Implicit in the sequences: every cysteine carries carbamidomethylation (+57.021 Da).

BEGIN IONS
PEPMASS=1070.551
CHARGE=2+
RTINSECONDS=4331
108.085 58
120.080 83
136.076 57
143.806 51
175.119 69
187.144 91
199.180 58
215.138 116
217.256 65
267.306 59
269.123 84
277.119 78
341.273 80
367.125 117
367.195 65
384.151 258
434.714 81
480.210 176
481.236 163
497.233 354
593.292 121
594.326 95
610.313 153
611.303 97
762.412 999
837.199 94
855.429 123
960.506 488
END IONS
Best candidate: IDNATLIFEYPTPALGNYK
Reliability: tentative
Measured neutral mass: 2139.087 Da
Annotation:
mz,ion
120.080,Imm-F
136.076,Imm-Y
187.144,internal TL-CO
215.138,internal TL
277.119,internal FE
367.195,internal PTPA
481.236,y4
497.233,b5-H2O
594.326,y5
610.313,b6-H2O
611.303,b6-NH3
762.412,y7
855.429,y15-NH3(2+)
960.506,y9

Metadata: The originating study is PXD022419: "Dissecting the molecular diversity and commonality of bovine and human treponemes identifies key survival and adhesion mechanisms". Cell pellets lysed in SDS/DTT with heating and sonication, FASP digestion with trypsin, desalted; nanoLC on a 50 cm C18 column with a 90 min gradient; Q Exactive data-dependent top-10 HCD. Proteolysis was carried out with trypsin. Instrument of acquisition: Q Exactive.